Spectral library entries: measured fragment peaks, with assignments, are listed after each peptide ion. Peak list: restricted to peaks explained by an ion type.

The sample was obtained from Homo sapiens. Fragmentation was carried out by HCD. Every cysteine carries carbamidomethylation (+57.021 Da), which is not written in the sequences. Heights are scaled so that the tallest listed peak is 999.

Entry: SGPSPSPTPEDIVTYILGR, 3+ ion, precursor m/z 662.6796
136.076	205	Imm-Y
171.114	43	int. LG
175.120	91	y1
199.108	43	int. PT
201.124	64	int. VT
227.104	45	int. PE
232.141	150	y2
237.124	107	int. TY-28
265.119	68	int. TY
311.136	70	b4-18
329.147	87	b4
342.130	155	int. PED
345.226	220	y3
455.216	43	int. PEDI
458.310	400	y4
540.229	58	int. PTPED
621.374	463	y5
638.353	45	y11^2
693.322	81	b8-18
711.332	125	b8
722.422	999	y6
821.491	350	y7
1049.603	59	y9
1052.455	475	b11
1147.528	67	b12-18
1165.541	254	b12
1264.607	50	b13
1275.703	52	y11
1347.652	59	b14-18
Confidence: almost certain

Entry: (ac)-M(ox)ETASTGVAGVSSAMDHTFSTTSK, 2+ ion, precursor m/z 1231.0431
190.053	374	b1
335.192	233	y3
402.132	458	b3-18
420.143	226	b3
473.170	859	b4-18
491.179	508	b4
523.273	516	y5
578.213	222	b5
661.251	234	b6-18
670.336	295	y6
718.270	629	b7-18
771.378	280	y7
908.445	598	y8
1023.469	249	y9
1199.052	999	prec-64^2
1222.044	474	prec-18^2
1225.556	193	y11
1312.577	213	y12
1399.618	631	y13
1555.693	555	y15
1626.743	515	y16
1782.839	201	y18
Confidence: highly likely

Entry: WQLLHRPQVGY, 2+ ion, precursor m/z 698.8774
110.072	100	Imm-H
159.092	999	Imm-W
182.081	89	y1
226.119	321	int. PQ
239.103	81	y2
294.167	141	int. HR
298.118	688	b2-17
315.145	808	b2
325.186	108	int. PQV
428.229	337	b3
428.725	126	y7^2
521.783	76	b8-17^2
522.283	94	b8-17^2+i
530.297	76	b8^2
563.281	199	y5
597.329	85	y10-17^2
678.370	66	b5
690.366	172	prec-17^2
690.867	199	prec-17^2+i
702.358	101	y6-17
719.383	527	y6
834.473	95	b6
856.442	917	y7
969.526	606	y8
1082.610	787	y9
Confidence: almost certain

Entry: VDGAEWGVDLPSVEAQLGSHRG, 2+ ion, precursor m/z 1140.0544
110.071	84	Imm-H
159.091	93	Imm-W
244.090	91	int. DGA
272.124	139	b3
373.135	181	int. DGAE
458.200	144	int. WGVD
472.206	145	b5
513.252	210	y5
619.315	77	y12^2
626.339	130	y6
658.279	115	b6
675.854	66	y13^2
715.302	188	b7
754.394	86	y7
825.429	190	y8
929.395	104	b9
954.471	162	y9
995.488	69	y19-18^2
1042.480	69	b10
1237.626	999	y12
1350.712	262	y13
1465.735	244	y14
1564.785	75	y15
1621.822	174	y16
Confidence: almost certain

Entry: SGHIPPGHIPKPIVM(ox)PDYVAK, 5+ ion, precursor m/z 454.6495
110.071	324	Imm-H
129.102	553	y1-18
130.087	226	y1-17
136.076	539	Imm-Y
147.113	442	y1
213.087	329	int. PD
218.150	939	y2
226.154	149	int. PK
263.138	154	int. YV
282.119	836	b3
317.218	464	y3
367.209	183	a4
392.198	999	b8^2
395.203	591	b4
448.741	519	b9^2
477.613	437	b14^3
480.281	680	y4
502.278	246	int. PPGHI
526.627	235	b15^3
526.959	348	b15^3+i
682.393	198	int. PKPIVM(ox)
692.366	337	y6
783.385	189	b8
Confidence: almost certain